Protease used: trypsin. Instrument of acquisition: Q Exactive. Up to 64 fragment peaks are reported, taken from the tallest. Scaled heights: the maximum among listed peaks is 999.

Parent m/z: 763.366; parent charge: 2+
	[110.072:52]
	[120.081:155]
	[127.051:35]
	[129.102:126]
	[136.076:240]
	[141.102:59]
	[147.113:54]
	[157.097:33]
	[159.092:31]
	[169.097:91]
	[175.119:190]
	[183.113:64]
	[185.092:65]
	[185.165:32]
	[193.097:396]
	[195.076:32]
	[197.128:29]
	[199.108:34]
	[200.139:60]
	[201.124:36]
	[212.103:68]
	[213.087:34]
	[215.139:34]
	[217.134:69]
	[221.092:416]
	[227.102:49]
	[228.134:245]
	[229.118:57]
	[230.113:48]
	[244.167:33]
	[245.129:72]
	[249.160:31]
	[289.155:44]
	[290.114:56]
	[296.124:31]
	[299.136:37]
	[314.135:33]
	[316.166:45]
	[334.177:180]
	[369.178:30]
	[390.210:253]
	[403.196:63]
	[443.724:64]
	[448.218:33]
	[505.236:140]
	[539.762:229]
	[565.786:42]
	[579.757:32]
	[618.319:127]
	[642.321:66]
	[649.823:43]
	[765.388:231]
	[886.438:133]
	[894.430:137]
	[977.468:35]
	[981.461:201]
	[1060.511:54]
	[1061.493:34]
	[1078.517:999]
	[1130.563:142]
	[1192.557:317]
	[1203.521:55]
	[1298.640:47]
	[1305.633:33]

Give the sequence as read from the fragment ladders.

Neutral precursor mass: 1524.717 Da, from m/z 763.366 at charge 2+.

y ions read from the C-terminal end; the starting point is water plus a proton (19.018):
y1 175.119: +156.101 = R
y3 390.210: +215.091 = possibly N + T, or Q + S (order not shown)
y4 505.236: +115.026 = D
y5 618.319: +113.083 = L/I
y6 765.388: +147.069 = F
y7 894.430: +129.042 = E
y8 981.461: +87.031 = S
y9 1078.517: +97.056 = P
y10 1192.557: +114.040 = N
y11 1305.633: +113.076 = L/I
Subtract the last y ion from the whole peptide (MH+): 220.09 = possibly G + Y (order not shown)

b ladder from the N-terminus, baseline proton = 1.007:
b2 221.092: +220.085 = possibly G + Y (order not shown)
b3 334.177: +113.085 = L/I
b4 448.218: +114.041 = N

From these steps alone: [gap 220.085]LNPSEFLD[gap 215.091]R. L = Leu or Ile.

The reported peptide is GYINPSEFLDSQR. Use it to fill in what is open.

GY accounts for the 220.085 gap (calc. 220.085).
SQ accounts for the 215.091 gap (calc. 215.091).
The peptide's calculated mass is 1524.721 Da.

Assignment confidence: secure, 99%
Ions assigned:
120.081 imm F
136.076 imm Y
157.097 internal PS-28
175.119 y1
185.092 internal PS
193.097 a2
200.139 internal IN-28
201.124 internal LD-28
212.103 internal NP
221.092 b2
228.134 internal IN
229.118 internal LD
296.124 internal PSE-18
299.136 internal NPS
314.135 internal PSE
316.166 b3-18
334.177 b3
390.210 y3
448.218 b4
505.236 y4
539.762 y9(2+)
618.319 y5
765.388 y6
894.430 y7
981.461 y8
1060.511 y9-18
1061.493 y9-17
1078.517 y9
1192.557 y10
1305.633 y11